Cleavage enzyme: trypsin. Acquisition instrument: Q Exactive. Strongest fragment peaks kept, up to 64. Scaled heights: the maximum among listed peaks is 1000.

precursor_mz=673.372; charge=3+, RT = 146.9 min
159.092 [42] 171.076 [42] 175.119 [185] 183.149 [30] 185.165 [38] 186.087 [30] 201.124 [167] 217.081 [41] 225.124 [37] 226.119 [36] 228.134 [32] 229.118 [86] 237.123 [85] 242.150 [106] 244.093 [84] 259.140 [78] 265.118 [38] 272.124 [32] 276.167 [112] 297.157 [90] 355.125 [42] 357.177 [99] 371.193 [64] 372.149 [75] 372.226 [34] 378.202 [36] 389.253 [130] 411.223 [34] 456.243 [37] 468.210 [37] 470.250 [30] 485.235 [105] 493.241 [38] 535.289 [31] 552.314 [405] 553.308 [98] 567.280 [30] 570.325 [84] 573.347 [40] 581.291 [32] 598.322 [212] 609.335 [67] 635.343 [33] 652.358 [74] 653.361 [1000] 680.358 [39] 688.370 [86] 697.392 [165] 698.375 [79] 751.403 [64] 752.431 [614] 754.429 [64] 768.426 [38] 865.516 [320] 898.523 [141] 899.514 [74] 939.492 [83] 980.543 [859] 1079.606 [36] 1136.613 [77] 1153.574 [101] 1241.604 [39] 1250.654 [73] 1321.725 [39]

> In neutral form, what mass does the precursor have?
First m/z − 1.00728, then × 3: 2017.094 Da.

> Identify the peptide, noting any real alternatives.
LQENLVANGVDLVTYLTR
Confidence: very strong, 99%
Other candidates: none close

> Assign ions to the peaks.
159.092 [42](?) 171.076 [42](?) 175.119 [185](y1) 183.149 [30](?) 185.165 [38](?) 186.087 [30](internal-AN) 201.124 [167](internal-VT) 217.081 [41](?) 225.124 [37](b2-NH3) 226.119 [36](?) 228.134 [32](internal-NL) 229.118 [86](internal-DL) 237.123 [85](internal-TY-CO) 242.150 [106](b2) 244.093 [84](internal-EN) 259.140 [78](y2-NH3) 265.118 [38](internal-TY) 272.124 [32](internal-GVD) 276.167 [112](y2) 297.157 [90](?) 355.125 [42](?) 357.177 [99](internal-ENL) 371.193 [64](b3) 372.149 [75](internal-QEN) 372.226 [34](y3-NH3) 378.202 [36](internal-TYL) 389.253 [130](y3) 411.223 [34](?) 456.243 [37](internal-ENLV) 468.210 [37](b4-NH3) 470.250 [30](?) 485.235 [105](b4) 493.241 [38](?) 535.289 [31](y4-NH3) 552.314 [405](y4) 553.308 [98](?) 567.280 [30](?) 570.325 [84](a5) 573.347 [40](?) 581.291 [32](b5-NH3) 598.322 [212](b5) 609.335 [67](?) 635.343 [33](?) 652.358 [74](y12-H2O^2) 653.361 [1000](y5) 680.358 [39](b6-NH3) 688.370 [86](?) 697.392 [165](b6) 698.375 [79](?) 751.403 [64](b7-NH3) 752.431 [614](y6) 754.429 [64](?) 768.426 [38](b7) 865.516 [320](y7) 898.523 [141](?) 899.514 [74](?) 939.492 [83](b9) 980.543 [859](y8) 1079.606 [36](y9) 1136.613 [77](?) 1153.574 [101](b11) 1241.604 [39](?) 1250.654 [73](?) 1321.725 [39](y12)

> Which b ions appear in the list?
b2, b3, b4, b5, b6, b7, b9 and b11.

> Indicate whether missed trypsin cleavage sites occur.
No missed sites.

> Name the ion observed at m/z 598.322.
You are looking at b5 at m/z 598.322, which corresponds to the first 5 residues (LQENL), charge 1+.